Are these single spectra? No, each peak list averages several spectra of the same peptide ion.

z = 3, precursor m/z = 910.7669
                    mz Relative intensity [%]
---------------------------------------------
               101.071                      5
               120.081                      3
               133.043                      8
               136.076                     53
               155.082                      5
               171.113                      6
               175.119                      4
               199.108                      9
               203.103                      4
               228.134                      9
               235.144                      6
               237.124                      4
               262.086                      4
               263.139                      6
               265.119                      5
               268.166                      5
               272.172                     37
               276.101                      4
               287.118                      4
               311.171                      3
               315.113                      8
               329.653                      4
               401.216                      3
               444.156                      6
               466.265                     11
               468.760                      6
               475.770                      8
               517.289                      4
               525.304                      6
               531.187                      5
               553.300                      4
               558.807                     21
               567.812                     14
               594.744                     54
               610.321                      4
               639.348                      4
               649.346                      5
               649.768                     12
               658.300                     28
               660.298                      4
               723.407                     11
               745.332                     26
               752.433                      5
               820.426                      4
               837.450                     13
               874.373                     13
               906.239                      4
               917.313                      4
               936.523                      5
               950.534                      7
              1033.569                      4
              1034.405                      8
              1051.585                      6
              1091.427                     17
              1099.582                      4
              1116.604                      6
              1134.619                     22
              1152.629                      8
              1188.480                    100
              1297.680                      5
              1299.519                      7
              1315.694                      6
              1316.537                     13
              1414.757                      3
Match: PTPGLSGINLTTYVQPGC(cam)ESPC(cam)EPR
Confidence: 0.99
Elemental formula: C116H184N32O40S2
Calculated mass: 2729.2789 Da
Matched intensity: 84%
Taxon: Homo sapiens
Peak assignments:
y1+: 175.119
y2+: 272.172
y3+: 401.216
y5+: 658.300
y5++: 329.653
y6+: 745.332
y7+: 874.373
y8+: 1034.405
y9+: 1091.427
y10+: 1188.480
y10++: 594.744
y11+: 1316.537
b2+: 199.108
b5+: 466.265
b6+: 553.300
b7+: 610.321
b8+: 723.407
b9+: 837.450
b10+: 950.534
b11+: 1051.585
b12+: 1152.629
b13+: 1315.694
b14+: 1414.757
y11-NH3+: 1299.519
y11-H2O++: 649.768
b9-NH3+: 820.426
b11-H2O+: 1033.569
b12-H2O+: 1134.619
b13-H2O+: 1297.680
a2+: 171.113
a3+: 268.166
a6+: 525.304
internal PG: 155.082
internal TT: 203.103
internal IN: 228.134
internal YV-CO: 235.144
internal TY-CO: 237.124
internal YV: 263.139
internal TY: 265.119
internal PGC(cam): 315.113
internal PGC(cam)E: 444.156
internal PGC(cam)ES: 531.187
immonium Q: 101.071
immonium C(cam): 133.043
immonium Y: 136.076

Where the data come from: Organism: Homo sapiens. The technique used to fragment the peptides was HCD.